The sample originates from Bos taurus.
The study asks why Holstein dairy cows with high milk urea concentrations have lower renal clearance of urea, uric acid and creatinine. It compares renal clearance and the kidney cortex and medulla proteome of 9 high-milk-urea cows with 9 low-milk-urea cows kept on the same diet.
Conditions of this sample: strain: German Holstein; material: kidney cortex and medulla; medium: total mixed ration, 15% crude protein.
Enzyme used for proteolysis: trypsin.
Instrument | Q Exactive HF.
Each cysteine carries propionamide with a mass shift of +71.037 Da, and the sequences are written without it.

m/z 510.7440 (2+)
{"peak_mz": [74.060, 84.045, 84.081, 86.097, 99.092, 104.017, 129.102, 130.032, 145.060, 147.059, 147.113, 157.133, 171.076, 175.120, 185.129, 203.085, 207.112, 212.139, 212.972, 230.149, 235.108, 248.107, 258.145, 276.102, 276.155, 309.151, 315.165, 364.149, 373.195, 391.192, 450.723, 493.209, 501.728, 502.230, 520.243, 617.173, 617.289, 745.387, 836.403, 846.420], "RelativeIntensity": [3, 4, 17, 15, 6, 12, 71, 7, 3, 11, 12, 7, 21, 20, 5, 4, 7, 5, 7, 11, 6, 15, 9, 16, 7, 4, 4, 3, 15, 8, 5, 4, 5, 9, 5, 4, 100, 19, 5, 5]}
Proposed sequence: CTKPESER 0.99
Modified residues: only the fixed ones; Formula: C40H69N13O16S; Theoretical neutral mass: 1019.4706 Da; Precursor mass error: +2.8 ppm; Share of listed intensity explained: 54%; Backbone bonds with an ion: 6 of 7; From protein: Albumin (ALB, P02769); Position in protein: 461-468; Neutral mass: 1019.473 Da; Termini: one end was not made by the enzyme; Order not fixed by the main ion series: S6-E7
Ion assignments: 617.289 -> y5; 175.120 -> y1; 745.387 -> y6; 84.081 -> immonium K-NH3; 276.102 -> b2; 248.107 -> a2; 373.195 -> y6++; 230.149 -> int TK; 147.059 -> a1; 502.230 -> prec-NH3++; 391.192 -> y3; 212.139 -> int TK-H2O; 520.243 -> y4; 846.420 -> y7; 84.045 -> immonium E-H2O; 309.151 -> y5++; 74.060 -> immonium T